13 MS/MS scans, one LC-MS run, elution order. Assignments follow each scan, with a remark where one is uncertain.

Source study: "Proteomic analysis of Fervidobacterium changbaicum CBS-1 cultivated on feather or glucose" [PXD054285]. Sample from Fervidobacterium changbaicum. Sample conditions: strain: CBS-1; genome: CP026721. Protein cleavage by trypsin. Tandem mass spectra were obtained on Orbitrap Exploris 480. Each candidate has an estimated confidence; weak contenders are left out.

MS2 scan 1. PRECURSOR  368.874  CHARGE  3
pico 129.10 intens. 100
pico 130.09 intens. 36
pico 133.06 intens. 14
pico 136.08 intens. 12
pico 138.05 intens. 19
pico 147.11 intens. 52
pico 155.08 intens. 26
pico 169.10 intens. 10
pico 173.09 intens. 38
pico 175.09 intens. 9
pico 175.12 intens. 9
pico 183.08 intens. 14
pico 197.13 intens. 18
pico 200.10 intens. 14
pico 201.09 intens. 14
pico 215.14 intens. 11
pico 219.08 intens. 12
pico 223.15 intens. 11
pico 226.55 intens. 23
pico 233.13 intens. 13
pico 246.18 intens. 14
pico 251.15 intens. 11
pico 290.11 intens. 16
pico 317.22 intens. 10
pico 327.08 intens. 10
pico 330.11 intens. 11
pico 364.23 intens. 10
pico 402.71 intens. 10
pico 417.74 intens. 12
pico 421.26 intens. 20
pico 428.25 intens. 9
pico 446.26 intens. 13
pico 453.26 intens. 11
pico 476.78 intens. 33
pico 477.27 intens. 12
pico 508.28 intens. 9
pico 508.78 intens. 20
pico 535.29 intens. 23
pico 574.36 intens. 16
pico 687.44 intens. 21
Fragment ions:
ion	m/z
y1 +K	147.11
y3 +GL	317.22
y4 +E	446.26
y5 +K	574.36
y6 +I	687.44
y7++ +M[Oxidation]	417.74
y8++ +A	453.26
b2 +AQ	200.10
y1-H2O	129.10
y1-NH3	130.09
y4-H2O	428.25
y8-CH4SO++	421.26
y9-H2O++	508.28
y9-NH3++	508.78
b2-NH3	183.08
Sequences that fit:
- AQAM[Oxidation]IKEGLK (99%)
PTMs: oxidation on M4
Explained intensity: 48%
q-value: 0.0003

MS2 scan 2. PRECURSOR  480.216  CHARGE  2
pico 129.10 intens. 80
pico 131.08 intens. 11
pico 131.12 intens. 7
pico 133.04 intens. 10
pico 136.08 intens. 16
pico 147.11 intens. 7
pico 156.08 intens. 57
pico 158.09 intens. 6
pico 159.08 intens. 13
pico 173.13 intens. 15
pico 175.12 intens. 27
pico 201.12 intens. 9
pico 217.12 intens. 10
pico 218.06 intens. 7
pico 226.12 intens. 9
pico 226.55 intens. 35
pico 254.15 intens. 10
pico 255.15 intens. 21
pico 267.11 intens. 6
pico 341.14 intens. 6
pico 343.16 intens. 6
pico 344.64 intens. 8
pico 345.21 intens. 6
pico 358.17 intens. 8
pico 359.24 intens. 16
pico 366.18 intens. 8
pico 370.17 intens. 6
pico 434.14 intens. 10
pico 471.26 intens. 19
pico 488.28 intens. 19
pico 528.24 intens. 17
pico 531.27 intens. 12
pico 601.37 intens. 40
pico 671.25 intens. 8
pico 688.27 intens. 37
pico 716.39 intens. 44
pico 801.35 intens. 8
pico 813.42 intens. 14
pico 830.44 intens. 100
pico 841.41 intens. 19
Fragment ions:
ion	m/z
y1 +H	156.08
y2 +V	255.15
y3 +D	370.17
y5 +GT	528.24
y6 +C[Carbamidomethyl]	688.27
y6++	344.64
y7 +I	801.35
b2 +AS	159.08
b3-H2O	254.15
a2	131.08
C(cam) immonium	133.04
Sequences that fit:
- ASIC[Carbamidomethyl]GTDVH (99%)
PTMs: carbamidomethylation on C4
Explained intensity: 26%
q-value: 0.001

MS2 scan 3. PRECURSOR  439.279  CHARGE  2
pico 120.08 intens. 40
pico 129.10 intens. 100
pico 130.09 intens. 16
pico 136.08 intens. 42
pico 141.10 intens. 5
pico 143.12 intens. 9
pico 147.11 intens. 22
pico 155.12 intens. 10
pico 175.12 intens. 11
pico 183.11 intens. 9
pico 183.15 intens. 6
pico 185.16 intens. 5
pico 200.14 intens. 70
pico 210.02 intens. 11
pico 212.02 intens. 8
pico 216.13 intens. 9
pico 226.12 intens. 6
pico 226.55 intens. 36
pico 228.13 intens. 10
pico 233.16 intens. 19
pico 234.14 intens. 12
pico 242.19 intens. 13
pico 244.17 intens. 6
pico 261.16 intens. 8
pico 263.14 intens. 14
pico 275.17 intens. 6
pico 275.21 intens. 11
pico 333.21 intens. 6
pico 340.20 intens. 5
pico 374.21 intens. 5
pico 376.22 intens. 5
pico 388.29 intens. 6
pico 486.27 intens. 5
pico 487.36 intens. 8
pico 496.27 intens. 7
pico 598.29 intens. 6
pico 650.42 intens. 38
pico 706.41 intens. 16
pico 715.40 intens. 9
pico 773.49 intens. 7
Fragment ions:
ion	m/z
y1 +K	147.11
y2 +K	275.21
y3 +L	388.29
y4 +V	487.36
y5 +Y	650.42
b2 +NI	228.13
y1-H2O	129.10
y1-NH3	130.09
a2	200.14
int(IYV)	376.22
Y immonium	136.08
Sequences that fit:
- NIYVLKK (99%)
PTMs: none
Explained intensity: 52%
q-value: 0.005

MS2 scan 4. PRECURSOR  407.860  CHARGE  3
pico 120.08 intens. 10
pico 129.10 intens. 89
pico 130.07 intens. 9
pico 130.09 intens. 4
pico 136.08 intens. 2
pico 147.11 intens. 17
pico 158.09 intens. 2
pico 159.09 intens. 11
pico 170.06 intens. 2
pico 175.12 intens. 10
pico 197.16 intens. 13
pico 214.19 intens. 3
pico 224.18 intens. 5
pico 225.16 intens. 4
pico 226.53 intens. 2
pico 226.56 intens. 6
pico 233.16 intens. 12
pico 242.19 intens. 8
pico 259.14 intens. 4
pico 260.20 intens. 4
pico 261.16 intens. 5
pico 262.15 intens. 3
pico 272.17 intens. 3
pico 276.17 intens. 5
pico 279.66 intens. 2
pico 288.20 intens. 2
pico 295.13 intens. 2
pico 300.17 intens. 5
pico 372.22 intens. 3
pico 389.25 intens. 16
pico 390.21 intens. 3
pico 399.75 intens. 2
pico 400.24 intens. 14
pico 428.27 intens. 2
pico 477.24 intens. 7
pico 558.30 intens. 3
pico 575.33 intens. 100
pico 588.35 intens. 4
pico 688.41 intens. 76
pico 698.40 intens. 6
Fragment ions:
ion	m/z
y1 +R	175.12
y2 +S	262.15
y3 +Q	390.21
y4 +S	477.24
b2++ +KW	158.09
W immonium	159.09
Sequences that fit:
- KWDEWSQSR (75%)
- something else (25%)

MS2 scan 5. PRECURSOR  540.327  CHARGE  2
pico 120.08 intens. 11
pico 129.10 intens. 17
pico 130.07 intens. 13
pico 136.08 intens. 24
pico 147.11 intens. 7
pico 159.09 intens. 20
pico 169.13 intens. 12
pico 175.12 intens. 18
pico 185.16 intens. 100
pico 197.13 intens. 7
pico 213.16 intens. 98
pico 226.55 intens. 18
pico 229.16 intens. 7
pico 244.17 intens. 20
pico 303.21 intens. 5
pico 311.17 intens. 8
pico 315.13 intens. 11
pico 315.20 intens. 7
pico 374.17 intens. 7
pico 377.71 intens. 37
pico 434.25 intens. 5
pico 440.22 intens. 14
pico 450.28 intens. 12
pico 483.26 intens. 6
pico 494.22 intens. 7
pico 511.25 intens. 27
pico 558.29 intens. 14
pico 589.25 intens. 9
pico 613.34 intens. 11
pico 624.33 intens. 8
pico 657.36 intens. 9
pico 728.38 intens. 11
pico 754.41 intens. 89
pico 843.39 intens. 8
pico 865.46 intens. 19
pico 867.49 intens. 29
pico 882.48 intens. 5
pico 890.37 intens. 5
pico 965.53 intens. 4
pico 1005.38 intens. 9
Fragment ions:
ion	m/z
y1 +K	147.11
y2 +P	244.17
y3 +A	315.20
y5 +NE	558.29
y6 +V	657.36
y7 +P	754.41
y7++	377.71
y8 +I	867.49
y8++	434.25
b2 +VI	213.16
y1-H2O	129.10
a2	185.16
int(PV-CO)	169.13
int(PV)	197.13
int(PVN)	311.17
int(NEA)	315.13
int(PVNE)	440.22
int(PVNEA)	511.25
Sequences that fit:
- VIIPVNEAPK (99%)
PTMs: none
Explained intensity: 68%
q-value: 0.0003

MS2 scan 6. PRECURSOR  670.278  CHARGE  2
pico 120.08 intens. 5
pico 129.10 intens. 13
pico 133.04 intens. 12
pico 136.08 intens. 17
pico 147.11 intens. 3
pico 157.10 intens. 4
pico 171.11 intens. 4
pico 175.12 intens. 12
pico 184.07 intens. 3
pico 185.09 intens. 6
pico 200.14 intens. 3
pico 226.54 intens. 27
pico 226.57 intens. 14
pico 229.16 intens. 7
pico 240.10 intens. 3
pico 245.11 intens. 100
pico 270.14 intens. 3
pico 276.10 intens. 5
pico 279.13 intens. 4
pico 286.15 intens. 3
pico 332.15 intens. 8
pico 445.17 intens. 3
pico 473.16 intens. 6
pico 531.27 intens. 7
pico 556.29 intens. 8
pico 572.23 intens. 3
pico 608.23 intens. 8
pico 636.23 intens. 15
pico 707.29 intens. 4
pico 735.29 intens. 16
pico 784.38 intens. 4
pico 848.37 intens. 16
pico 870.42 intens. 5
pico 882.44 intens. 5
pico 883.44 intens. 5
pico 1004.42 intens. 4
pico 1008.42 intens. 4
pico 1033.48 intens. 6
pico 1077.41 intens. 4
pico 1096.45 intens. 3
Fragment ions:
ion	m/z
y2 +PE	245.11
y3 +S	332.15
b4	473.16
b5 +Y	636.23
b6 +V	735.29
b7 +I	848.37
b8 +C[Carbamidomethyl]	1008.42
b5-CH4SO	572.23
b7-CH4SO	784.38
a4	445.17
a5	608.23
int(SP-CO)	157.10
int(SP)	185.09
C(cam) immonium	133.04
Y immonium	136.08
Sequences that fit:
- MGM[Oxidation]HYVIC[Carbamidomethyl]SPE (60%)
- M[Oxidation]GMHYVIC[Carbamidomethyl]SPE (40%)
Same sequence; the site is what is uncertain.

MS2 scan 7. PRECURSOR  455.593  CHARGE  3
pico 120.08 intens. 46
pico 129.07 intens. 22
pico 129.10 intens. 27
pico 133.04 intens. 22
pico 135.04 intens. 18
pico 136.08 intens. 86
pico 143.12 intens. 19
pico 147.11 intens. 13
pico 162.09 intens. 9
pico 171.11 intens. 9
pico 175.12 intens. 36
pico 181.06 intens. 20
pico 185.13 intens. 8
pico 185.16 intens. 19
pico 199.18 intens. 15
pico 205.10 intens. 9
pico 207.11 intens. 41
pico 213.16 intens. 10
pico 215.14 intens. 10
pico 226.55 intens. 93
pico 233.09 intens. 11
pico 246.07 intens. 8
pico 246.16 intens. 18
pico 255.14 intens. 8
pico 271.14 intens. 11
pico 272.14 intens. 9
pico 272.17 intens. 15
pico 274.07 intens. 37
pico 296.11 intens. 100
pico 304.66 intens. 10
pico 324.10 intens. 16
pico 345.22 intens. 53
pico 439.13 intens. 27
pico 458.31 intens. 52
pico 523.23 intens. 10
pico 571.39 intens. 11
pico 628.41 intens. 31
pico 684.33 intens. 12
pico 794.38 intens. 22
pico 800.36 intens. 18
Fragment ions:
ion	m/z
y1 +R	175.12
y2 +A	246.16
y3 +V	345.22
y4 +L	458.31
y5 +L	571.39
y6 +G	628.41
b2 +AG	129.07
b6	523.23
b9 +LTG	794.38
Sequences that fit:
- AGAHGELTGLLVAR (99%)
PTMs: none
Explained intensity: 25%
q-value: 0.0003

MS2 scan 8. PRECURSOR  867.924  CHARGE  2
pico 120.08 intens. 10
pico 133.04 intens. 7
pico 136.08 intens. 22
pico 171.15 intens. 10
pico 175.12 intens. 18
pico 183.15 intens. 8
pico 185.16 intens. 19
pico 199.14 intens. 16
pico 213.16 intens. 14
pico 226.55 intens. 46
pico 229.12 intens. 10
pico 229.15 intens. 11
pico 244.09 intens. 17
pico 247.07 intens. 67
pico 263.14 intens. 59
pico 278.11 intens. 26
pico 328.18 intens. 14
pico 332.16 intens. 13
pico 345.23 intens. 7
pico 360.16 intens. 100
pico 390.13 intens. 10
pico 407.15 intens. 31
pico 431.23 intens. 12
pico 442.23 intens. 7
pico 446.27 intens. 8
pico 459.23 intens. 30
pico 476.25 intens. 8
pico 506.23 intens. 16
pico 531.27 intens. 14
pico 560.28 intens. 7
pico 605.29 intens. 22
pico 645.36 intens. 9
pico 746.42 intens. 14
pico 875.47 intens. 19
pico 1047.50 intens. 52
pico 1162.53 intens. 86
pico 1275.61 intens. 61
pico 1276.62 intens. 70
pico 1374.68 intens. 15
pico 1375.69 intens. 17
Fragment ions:
ion	m/z
y1 +R	175.12
y3 +GI	345.23
y4 +T	446.27
y6 +AQ	645.36
y7 +T	746.42
y10 +GDE	1047.50
y11 +D	1162.53
y12 +I	1275.61
y13 +V	1374.68
b2 +MD	247.07
b3 +I	360.16
b4 +V	459.23
a3	332.16
a4	431.23
int(IV-CO)	185.16
int(IV)	213.16
int(DI)	229.12
int(DIV)	328.18
y12 iso1	1276.62
y13 iso1	1375.69
Sequences that fit:
- MDIVIDGDETAQTGIR as its M+1 isotope (99%)
PTMs: none
Explained intensity: 63%
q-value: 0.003

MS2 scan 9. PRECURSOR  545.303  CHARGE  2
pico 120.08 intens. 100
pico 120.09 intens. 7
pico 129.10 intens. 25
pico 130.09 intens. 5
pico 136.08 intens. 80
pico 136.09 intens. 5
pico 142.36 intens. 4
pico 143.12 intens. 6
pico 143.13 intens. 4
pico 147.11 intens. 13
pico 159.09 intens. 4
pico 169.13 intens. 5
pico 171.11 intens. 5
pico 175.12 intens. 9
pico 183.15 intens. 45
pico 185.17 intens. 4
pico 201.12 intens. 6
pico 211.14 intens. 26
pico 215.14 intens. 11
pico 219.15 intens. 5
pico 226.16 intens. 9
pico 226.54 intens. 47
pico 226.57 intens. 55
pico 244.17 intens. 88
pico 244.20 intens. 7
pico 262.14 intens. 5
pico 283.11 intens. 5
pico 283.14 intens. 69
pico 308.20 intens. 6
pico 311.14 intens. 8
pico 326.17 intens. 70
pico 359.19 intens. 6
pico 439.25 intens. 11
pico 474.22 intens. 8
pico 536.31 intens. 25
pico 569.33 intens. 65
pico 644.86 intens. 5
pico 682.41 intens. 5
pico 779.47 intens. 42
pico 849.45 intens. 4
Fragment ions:
ion	m/z
y1 +K	147.11
y2 +P	244.17
y3 +D	359.19
y5 +PL	569.33
y6 +L	682.41
y7 +P	779.47
b2 +FY	311.14
y1-H2O	129.10
y1-NH3	130.09
y2-H2O	226.16
a2	283.14
int(PL-CO)	183.15
int(PL)	211.14
int(PLP)	308.20
int(PLD)	326.17
int(LPLD)	439.25
int(PLPLD)	536.31
F immonium	120.08
Y immonium	136.08
Sequences that fit:
- FYPLPLDPK (99%)
PTMs: none
Explained intensity: 77%
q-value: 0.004

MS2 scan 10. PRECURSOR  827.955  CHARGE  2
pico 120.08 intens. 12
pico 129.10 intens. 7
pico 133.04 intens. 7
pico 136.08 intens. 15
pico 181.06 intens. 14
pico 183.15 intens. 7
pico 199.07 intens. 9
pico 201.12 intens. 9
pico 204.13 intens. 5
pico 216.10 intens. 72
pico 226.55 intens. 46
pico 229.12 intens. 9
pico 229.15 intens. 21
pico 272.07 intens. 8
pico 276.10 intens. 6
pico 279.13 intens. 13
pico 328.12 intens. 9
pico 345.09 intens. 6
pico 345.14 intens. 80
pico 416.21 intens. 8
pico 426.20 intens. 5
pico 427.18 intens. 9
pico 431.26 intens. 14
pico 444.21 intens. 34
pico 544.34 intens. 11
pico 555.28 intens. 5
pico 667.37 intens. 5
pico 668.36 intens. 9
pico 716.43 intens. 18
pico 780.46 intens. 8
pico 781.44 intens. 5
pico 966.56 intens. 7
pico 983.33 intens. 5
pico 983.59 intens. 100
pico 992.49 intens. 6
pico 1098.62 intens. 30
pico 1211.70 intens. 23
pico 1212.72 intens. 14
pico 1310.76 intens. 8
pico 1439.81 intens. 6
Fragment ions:
ion	m/z
y2 +GK	204.13
y4 +NL	431.26
y5 +L	544.34
y7 +TA	716.43
y10 +PGI	983.59
y11 +D	1098.62
y12 +I	1211.70
y13 +V	1310.76
y14 +E	1439.81
b2 +SQ	216.10
b3 +E	345.14
b4 +V	444.21
y1-H2O	129.10
y10-NH3	966.56
b2-NH3	199.07
b3-NH3	328.12
b4-H2O	426.20
b4-NH3	427.18
a4	416.21
int(EV-CO)	201.12
int(EV)	229.12
Sequences that fit:
- SQEVIDPGITALNLGK (99%)
PTMs: none
Explained intensity: 69%
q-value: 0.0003

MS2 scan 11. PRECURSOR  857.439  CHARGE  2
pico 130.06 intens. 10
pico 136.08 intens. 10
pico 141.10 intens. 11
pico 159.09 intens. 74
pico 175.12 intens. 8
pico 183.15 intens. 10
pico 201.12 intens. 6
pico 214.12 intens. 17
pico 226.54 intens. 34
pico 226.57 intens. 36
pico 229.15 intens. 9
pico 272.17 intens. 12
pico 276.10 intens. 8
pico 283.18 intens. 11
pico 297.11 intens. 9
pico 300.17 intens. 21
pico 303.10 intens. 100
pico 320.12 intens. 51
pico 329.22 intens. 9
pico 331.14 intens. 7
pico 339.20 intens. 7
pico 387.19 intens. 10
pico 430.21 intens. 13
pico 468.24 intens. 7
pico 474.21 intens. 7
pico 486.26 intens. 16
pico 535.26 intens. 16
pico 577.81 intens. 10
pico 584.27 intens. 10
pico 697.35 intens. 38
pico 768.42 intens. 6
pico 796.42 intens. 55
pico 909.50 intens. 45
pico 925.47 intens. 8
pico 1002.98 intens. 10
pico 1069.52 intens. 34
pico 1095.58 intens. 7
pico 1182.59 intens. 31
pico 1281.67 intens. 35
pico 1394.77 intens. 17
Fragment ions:
ion	m/z
y2 +WD	320.12
b5	486.26
b8 +PGK	768.42
b11 +DAD	1069.52
b11++	535.26
b12 +I	1182.59
b13 +V	1281.67
b14 +I	1394.77
b4-H2O	339.20
b5-H2O	468.24
int(PGK)	283.18
int(GSLE)	387.19
int(PGKDAD)	584.27
W immonium	159.09
Sequences that fit:
- VGSLEPGKDADIVIWD (90%)
PTMs: none
Explained intensity: 39%
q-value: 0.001

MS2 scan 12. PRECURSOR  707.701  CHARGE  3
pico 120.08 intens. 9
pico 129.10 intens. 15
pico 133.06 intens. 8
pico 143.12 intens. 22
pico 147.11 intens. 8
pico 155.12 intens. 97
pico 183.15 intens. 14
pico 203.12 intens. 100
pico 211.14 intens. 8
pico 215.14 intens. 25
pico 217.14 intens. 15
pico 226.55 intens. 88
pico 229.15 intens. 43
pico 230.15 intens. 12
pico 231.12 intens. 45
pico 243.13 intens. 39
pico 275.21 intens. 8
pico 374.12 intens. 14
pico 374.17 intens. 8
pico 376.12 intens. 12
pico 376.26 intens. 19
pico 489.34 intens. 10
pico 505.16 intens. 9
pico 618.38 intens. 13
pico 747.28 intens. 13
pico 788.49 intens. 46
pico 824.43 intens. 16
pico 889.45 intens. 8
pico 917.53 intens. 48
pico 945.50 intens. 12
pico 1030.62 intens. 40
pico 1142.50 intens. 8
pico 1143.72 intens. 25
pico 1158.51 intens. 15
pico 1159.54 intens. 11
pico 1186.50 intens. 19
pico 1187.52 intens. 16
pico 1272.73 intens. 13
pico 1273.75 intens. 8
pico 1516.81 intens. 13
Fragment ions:
ion	m/z
y1 +K	147.11
y2 +K	275.21
y3 +T	376.26
y4 +I	489.34
y5 +E	618.38
y7 +GI	788.49
y8 +E	917.53
y9 +L	1030.62
y11 +EL	1272.73
y13 +DE	1516.81
y14++ +M	824.43
y16++ +LE	945.50
b2 +VM	231.12
y1-H2O	129.10
a2	203.12
int(IT)	215.14
int(TK)	230.15
int(LE)	243.13
int(DEE)	374.12
int(MLE)	374.17
int(EMD)	376.12
Sequences that fit:
- VMLEMDEELLEGIEITKK as its M+1 isotope (99%)
PTMs: none
Explained intensity: 54%
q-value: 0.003

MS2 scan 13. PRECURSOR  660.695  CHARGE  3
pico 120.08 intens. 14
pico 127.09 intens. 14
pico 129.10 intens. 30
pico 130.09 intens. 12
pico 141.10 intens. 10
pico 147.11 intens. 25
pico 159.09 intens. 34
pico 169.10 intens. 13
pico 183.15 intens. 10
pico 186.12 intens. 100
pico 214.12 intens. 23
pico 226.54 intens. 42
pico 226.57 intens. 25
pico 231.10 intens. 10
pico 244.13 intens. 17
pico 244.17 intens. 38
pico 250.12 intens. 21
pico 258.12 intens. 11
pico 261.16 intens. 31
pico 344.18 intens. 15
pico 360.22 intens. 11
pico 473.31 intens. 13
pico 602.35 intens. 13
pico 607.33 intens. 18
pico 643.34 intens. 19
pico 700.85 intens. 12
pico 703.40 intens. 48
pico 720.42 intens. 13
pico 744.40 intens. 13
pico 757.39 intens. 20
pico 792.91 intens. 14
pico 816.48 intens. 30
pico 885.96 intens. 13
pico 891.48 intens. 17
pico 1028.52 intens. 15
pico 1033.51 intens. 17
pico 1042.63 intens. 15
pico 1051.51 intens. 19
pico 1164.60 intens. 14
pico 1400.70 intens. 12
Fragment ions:
ion	m/z
y1 +K	147.11
y2 +N	261.16
y3 +V	360.22
y4 +L	473.31
y5 +E	602.35
y6 +T	703.40
y7 +I	816.48
b5	607.33
b6 +L	720.42
b9 +EDS	1051.51
b10 +L	1164.60
y1-H2O	129.10
y1-NH3	130.09
y2-NH3	244.13
b9-H2O	1033.51
int(ITE)	344.18
Sequences that fit:
- KYMAILEDSLITELVNK (99%)
PTMs: none
Explained intensity: 39%
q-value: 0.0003